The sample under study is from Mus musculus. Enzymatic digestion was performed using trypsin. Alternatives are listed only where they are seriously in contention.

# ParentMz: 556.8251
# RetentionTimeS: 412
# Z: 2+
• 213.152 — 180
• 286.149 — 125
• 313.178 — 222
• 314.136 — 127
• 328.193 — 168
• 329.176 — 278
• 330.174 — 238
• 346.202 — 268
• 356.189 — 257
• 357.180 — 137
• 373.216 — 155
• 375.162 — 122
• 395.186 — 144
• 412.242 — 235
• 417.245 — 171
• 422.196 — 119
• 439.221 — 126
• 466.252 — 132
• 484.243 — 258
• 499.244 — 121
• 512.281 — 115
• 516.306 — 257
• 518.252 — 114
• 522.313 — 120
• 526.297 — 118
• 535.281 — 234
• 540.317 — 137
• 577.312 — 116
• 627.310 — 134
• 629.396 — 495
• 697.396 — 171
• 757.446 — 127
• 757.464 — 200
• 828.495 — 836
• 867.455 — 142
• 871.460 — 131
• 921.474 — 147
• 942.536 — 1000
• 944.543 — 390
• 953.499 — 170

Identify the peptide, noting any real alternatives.
(cam)-INAQIVAQAK
Chance of being right: 0.90

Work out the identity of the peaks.
346.202 [y3 +QAK], 417.245 [y4 +A], 516.306 [y5 +V], 629.396 [y6 +I], 757.464 [y7 +Q], 828.495 [y8 +A], 942.536 [y9 +N], 356.189 [b3 +(cam)-INA], 484.243 [b4 +Q], 329.176 [y3-NH3], 328.193 [a3]

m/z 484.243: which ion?
m/z 484.243 corresponds to b4, i.e. the first 4 residues (INAQ), charge 1+.

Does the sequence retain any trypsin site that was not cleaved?
There are none.